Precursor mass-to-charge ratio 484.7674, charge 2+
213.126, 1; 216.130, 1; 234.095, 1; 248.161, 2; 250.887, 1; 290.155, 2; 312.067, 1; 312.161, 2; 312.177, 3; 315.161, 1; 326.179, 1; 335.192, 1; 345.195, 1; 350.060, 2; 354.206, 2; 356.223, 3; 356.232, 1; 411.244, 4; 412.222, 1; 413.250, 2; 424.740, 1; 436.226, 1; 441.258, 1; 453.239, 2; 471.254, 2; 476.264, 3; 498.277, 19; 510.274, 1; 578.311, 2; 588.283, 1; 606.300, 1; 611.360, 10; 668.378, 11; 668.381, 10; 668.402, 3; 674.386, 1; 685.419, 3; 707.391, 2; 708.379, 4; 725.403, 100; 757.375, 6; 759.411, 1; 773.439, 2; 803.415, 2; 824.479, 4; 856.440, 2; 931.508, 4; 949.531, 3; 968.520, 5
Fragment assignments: 312.177 (y2 +HR); 411.244 (y3 +V); 498.277 (y4 +S); 611.360 (y5 +L); 668.381 (y6 +G); 725.403 (y7 +G); 824.479 (y8 +V); 471.254 (b6); 326.179 (y6-NH3++); 707.391 (y7-H2O); 708.379 (y7-NH3); 453.239 (b6-H2O); 968.520 (precursor)
Proposed sequence: SGVGGLSVHR
Confidence in the match: 0.99
Mods: none
Elemental formula: C40H69N15O13
Calculated mass: 967.5199 Da
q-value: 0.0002
Protein match: Glutamate racemase (murI, A0A0H3CCL4)
Location: 7-16
Taxon: Caulobacter vibrioides
Observed mass: 967.520 Da

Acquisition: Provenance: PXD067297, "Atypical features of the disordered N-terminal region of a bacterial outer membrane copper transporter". This one is from Caulobacter vibrioides NA1000. Recorded for this sample: strain: NA1000; medium: PYE. Proteolysis was carried out with trypsin. Measured on timsTOF Pro.